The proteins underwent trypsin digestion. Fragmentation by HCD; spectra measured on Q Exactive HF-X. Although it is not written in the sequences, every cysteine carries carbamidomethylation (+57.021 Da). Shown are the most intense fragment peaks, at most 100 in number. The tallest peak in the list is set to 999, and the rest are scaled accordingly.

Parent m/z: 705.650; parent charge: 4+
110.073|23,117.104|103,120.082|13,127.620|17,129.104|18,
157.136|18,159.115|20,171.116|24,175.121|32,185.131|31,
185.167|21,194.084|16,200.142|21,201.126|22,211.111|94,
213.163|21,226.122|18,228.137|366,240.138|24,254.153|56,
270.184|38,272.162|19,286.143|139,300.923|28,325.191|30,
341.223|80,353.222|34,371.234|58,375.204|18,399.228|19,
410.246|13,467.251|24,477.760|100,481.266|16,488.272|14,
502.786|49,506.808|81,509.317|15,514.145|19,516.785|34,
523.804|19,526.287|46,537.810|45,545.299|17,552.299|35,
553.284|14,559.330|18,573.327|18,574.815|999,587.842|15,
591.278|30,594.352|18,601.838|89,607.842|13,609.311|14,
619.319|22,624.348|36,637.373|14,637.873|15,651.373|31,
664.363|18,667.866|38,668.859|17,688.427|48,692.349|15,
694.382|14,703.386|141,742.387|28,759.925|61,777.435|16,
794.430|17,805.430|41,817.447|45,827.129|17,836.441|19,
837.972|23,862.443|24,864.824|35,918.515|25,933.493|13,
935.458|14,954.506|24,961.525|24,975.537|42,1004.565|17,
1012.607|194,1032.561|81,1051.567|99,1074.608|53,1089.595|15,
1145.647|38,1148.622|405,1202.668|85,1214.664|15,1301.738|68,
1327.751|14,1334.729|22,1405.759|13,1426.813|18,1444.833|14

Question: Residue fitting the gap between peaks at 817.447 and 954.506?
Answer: The difference is 137.059, which corresponds to histidine (H), residue mass 137.059.

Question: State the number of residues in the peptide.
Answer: 27 residues in total.

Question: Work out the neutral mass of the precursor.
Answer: That works out to 2818.571 Da: (m/z − 1.00728) × 4.

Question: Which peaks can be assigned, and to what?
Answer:
y_1 175.121
y_3 375.204
y_5 591.278
y_7 817.447
y_8 954.506
y_8(2+) 477.760
y_9 1051.567
y_9(2+) 526.287
y_10 1148.622
y_10(2+) 574.815
y_11(2+) 624.348
y_12 1334.729
y_12(2+) 667.866
y_13 1405.759
y_13(2+) 703.386
y_14(2+) 759.925
y_16(2+) 837.972
y_24(3+) 827.129
y_25(3+) 864.824
b_2 228.137
b_3 341.223
b_8 836.441
b_9 933.493
b_9(2+) 467.251
b_10 1032.561
b_10(2+) 516.785
b_11 1145.647
b_11(2+) 573.327
b_12 1202.668
b_12(2+) 601.838
b_13 1301.738
b_13(2+) 651.373
y_13-H2O(2+) 694.382
b_2-NH3 211.111
b_5-H2O 509.317
a_2 200.142
a_10 1004.565
internal IA-CO 157.136
internal IG 171.116
internal IA 185.131
internal IV-CO 185.167
internal LS 201.126
internal IV 213.163
internal GPV 254.153
internal VIG 270.184
internal IAS 272.162
internal VIAS 371.234
immonium H 110.073

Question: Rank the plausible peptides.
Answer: VQIVSDHGPVIGVIASVPPHLLSEAER (confidence 0.99)

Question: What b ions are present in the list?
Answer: b2, b3, b8, b9, b10, b11, b12 and b13.

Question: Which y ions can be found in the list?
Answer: y1, y3, y5, y7, y8, y9, y10, y11, y12, y13, y14, y16, y24 and y25.